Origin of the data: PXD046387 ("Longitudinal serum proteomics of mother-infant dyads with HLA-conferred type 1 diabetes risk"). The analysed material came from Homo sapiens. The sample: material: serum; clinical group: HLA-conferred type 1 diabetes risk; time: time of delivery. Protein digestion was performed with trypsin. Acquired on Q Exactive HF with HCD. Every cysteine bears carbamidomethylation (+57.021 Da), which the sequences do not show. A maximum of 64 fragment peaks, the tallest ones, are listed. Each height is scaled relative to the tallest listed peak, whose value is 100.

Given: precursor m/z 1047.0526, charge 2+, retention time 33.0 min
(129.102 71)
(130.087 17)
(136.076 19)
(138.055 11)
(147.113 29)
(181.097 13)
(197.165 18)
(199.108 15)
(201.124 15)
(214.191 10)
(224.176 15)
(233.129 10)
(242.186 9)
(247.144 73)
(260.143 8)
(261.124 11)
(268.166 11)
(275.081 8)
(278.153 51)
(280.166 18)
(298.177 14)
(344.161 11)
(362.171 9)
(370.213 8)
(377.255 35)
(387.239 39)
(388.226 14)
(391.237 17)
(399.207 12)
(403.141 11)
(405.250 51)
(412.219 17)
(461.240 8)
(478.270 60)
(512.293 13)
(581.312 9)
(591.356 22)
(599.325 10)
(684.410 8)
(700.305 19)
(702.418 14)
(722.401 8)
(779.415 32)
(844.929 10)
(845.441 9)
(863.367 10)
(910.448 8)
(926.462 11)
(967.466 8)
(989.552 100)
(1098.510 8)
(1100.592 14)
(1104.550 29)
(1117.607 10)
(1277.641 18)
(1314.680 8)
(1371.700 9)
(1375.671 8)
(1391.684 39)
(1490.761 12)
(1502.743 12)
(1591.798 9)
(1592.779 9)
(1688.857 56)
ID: KIYPTVNCQPLGMISLMK
Match probability: 99%
Modified residues: only the fixed ones; Elemental formula: C93H157N23O25S3; Mass error: +1.1 ppm; Matched intensity: 84%; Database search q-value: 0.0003; Measured neutral mass: 2092.091 Da
Peak assignments: 147.113 (y1), 278.153 (y2), 391.237 (y3), 478.270 (y4), 591.356 (y5), 779.415 (y7), 989.552 (y9), 1117.607 (y10), 1277.641 (y11), 1391.684 (y12), 1490.761 (y13), 1591.798 (y14), 1688.857 (y15), 844.929 (y15^2+), 926.462 (y16^2+), 242.186 (b2), 405.250 (b3), 702.418 (b6), 1104.550 (b9), 1314.680 (b11), 1371.700 (b12), 1502.743 (b13), 129.102 (y1-H2O), 130.087 (y1-NH3), 260.143 (y2-H2O), 261.124 (y2-NH3), 461.240 (y4-NH3), 1100.592 (y10-NH3), 224.176 (b2-H2O), 387.239 (b3-H2O), 388.226 (b3-NH3), 684.410 (b6-H2O), 214.191 (a2), 377.255 (a3), 181.097 (int(PT-H2O)), 199.108 (int(PT)), 201.124 (int(TV)), 268.166 (int(PLG)), 275.081 (int(NC)), 280.166 (int(PTV-H2O)), 298.177 (int(PTV)), 344.161 (int(YPT-H2O)), 362.171 (int(YPT)), 399.207 (int(PLGM)), 403.141 (int(NCQ)), 412.219 (int(PTVN)), 512.293 (int(PLGMI)), 599.325 (int(PLGMIS)), 700.305 (int(PTVNCQ)), 136.076 (Y immonium)